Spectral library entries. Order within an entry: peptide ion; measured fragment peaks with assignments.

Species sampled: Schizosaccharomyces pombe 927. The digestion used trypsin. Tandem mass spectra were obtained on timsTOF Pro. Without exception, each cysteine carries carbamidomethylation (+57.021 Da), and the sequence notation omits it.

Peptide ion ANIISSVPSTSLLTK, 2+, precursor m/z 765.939
{"mz": 846.493, "int": 100} "y8"
{"mz": 1119.621, "int": 33} "y11"
{"mz": 299.175, "int": 21}
{"mz": 299.168, "int": 15} "b3"
{"mz": 367.237, "int": 10}
{"mz": 1033.596, "int": 9}
{"mz": 945.557, "int": 8} "y9"
{"mz": 599.344, "int": 8}
{"mz": 412.247, "int": 7}
{"mz": 369.213, "int": 7}
{"mz": 499.290, "int": 7} "b5"
{"mz": 828.496, "int": 7} "y8-H2O"
{"mz": 555.299, "int": 6}
{"mz": 667.380, "int": 6} "b7-H2O"
{"mz": 1233.708, "int": 6}
{"mz": 1032.598, "int": 5} "y10"
{"mz": 468.244, "int": 5}
{"mz": 568.306, "int": 5} "b6-H2O"
{"mz": 668.365, "int": 5} "b7-NH3"
{"mz": 759.376, "int": 5}
{"mz": 455.226, "int": 5}
{"mz": 1892.106, "int": 5}
{"mz": 1530.839, "int": 5}
{"mz": 550.298, "int": 5}
{"mz": 482.255, "int": 4} "b5-NH3"
{"mz": 581.334, "int": 4}
{"mz": 732.390, "int": 4}
{"mz": 281.160, "int": 4} "b3-H2O"
{"mz": 586.312, "int": 4} "b6"
{"mz": 522.257, "int": 4}
{"mz": 650.353, "int": 4}
{"mz": 561.356, "int": 4} "y5"
{"mz": 484.278, "int": 4}
{"mz": 749.438, "int": 4} "y7"
{"mz": 700.393, "int": 4}
{"mz": 658.391, "int": 3}
{"mz": 682.376, "int": 3}
{"mz": 428.236, "int": 3}
{"mz": 1232.723, "int": 3} "y12"
{"mz": 271.148, "int": 3}
{"mz": 394.250, "int": 3} "b4-H2O"
{"mz": 341.216, "int": 3} "internal-NII"
{"mz": 250.155, "int": 3}
{"mz": 352.189, "int": 3}
{"mz": 384.260, "int": 3} "a4"
{"mz": 464.252, "int": 3}
{"mz": 467.255, "int": 2}
{"mz": 616.824, "int": 2}
{"mz": 424.753, "int": 2}
{"mz": 341.183, "int": 2}
{"mz": 357.651, "int": 2}
{"mz": 458.253, "int": 2}
{"mz": 254.146, "int": 2}
{"mz": 412.263, "int": 2} "b4"
{"mz": 571.354, "int": 2}
{"mz": 454.216, "int": 2}
{"mz": 558.320, "int": 2} "a6"
{"mz": 371.199, "int": 2}
{"mz": 386.204, "int": 2}
{"mz": 933.851, "int": 2}
{"mz": 488.245, "int": 2}
{"mz": 1034.571, "int": 2}
{"mz": 227.181, "int": 2}
{"mz": 361.153, "int": 2}
Chance of being right: 99%

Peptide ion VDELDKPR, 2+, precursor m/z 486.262
{"mz": 872.448, "int": 100} "y7"
{"mz": 515.293, "int": 76} "y4"
{"mz": 628.378, "int": 74} "y5"
{"mz": 757.420, "int": 69} "y6"
{"mz": 400.266, "int": 45} "y3"
{"mz": 972.520, "int": 37}
{"mz": 1242.578, "int": 20}
{"mz": 272.172, "int": 19} "y2"
{"mz": 1464.634, "int": 17}
{"mz": 1560.642, "int": 16}
{"mz": 344.144, "int": 15} "b3"
{"mz": 1377.607, "int": 14}
{"mz": 685.787, "int": 13}
{"mz": 613.271, "int": 13}
{"mz": 653.783, "int": 12}
{"mz": 758.343, "int": 12}
{"mz": 245.076, "int": 12} "internal-DE"
{"mz": 580.772, "int": 11}
{"mz": 1474.642, "int": 11}
{"mz": 740.401, "int": 10}
{"mz": 1400.637, "int": 10}
{"mz": 603.262, "int": 10}
{"mz": 972.584, "int": 9}
{"mz": 612.270, "int": 9}
{"mz": 1578.686, "int": 9}
{"mz": 657.811, "int": 9}
{"mz": 1496.679, "int": 9}
{"mz": 554.238, "int": 7}
{"mz": 739.412, "int": 7} "y6-H2O"
{"mz": 548.251, "int": 7}
{"mz": 215.105, "int": 7} "b2"
{"mz": 822.353, "int": 7}
{"mz": 671.272, "int": 6}
{"mz": 580.273, "int": 6}
{"mz": 290.144, "int": 6}
{"mz": 327.128, "int": 6}
{"mz": 965.441, "int": 6}
{"mz": 1343.633, "int": 6}
{"mz": 608.279, "int": 6}
{"mz": 655.311, "int": 6}
{"mz": 401.280, "int": 6}
{"mz": 706.307, "int": 6}
{"mz": 677.759, "int": 5}
{"mz": 635.786, "int": 5}
{"mz": 459.540, "int": 5}
{"mz": 884.430, "int": 5}
{"mz": 342.125, "int": 5}
{"mz": 654.271, "int": 5}
{"mz": 1630.697, "int": 5}
{"mz": 271.103, "int": 5}
{"mz": 759.851, "int": 5}
{"mz": 484.569, "int": 5}
{"mz": 327.137, "int": 5}
{"mz": 501.232, "int": 5}
{"mz": 100.685, "int": 4}
{"mz": 611.247, "int": 4}
{"mz": 603.785, "int": 4}
{"mz": 827.343, "int": 4}
{"mz": 612.351, "int": 4}
{"mz": 602.278, "int": 4}
{"mz": 184.404, "int": 4}
{"mz": 507.228, "int": 4}
{"mz": 874.431, "int": 4}
{"mz": 954.442, "int": 4}
Chance of being right: 99%

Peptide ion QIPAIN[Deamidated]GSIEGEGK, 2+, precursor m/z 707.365
{"mz": 1172.578, "int": 100} "y12"
{"mz": 891.407, "int": 26} "y9"
{"mz": 1004.493, "int": 12} "y10"
{"mz": 776.377, "int": 12} "y8"
{"mz": 1395.708, "int": 11}
{"mz": 1075.526, "int": 9} "y11"
{"mz": 519.239, "int": 8} "y5"
{"mz": 322.175, "int": 5} "b3-NH3"
{"mz": 390.196, "int": 4} "y4"
{"mz": 282.183, "int": 4} "internal-IPA"
{"mz": 397.207, "int": 4} "internal-PAIN[Deamidated]"
{"mz": 242.150, "int": 4} "b2"
{"mz": 632.323, "int": 4} "y6"
{"mz": 783.392, "int": 4}
{"mz": 373.174, "int": 3} "y4-NH3"
{"mz": 586.772, "int": 3}
{"mz": 654.347, "int": 3}
{"mz": 893.386, "int": 3}
{"mz": 502.747, "int": 3} "y10(2+)"
{"mz": 214.153, "int": 3} "a2"
{"mz": 873.393, "int": 3} "y9-H2O"
{"mz": 719.356, "int": 3} "y7"
{"mz": 688.276, "int": 2}
{"mz": 846.401, "int": 2}
{"mz": 587.318, "int": 2}
{"mz": 397.221, "int": 2}
{"mz": 393.218, "int": 1}
{"mz": 501.235, "int": 1} "y5-H2O"
{"mz": 577.799, "int": 1}
{"mz": 840.411, "int": 1}
{"mz": 823.400, "int": 1}
{"mz": 615.300, "int": 1} "y6-NH3"
{"mz": 511.285, "int": 1}
{"mz": 661.288, "int": 1}
{"mz": 670.305, "int": 1}
{"mz": 698.890, "int": 1}
{"mz": 254.186, "int": 1}
{"mz": 392.227, "int": 1} "b4-H2O"
{"mz": 614.318, "int": 1} "y6-H2O"
{"mz": 502.215, "int": 1} "y5-NH3"
{"mz": 538.769, "int": 1}
{"mz": 636.334, "int": 1}
{"mz": 1044.483, "int": 1}
Chance of being right: 99%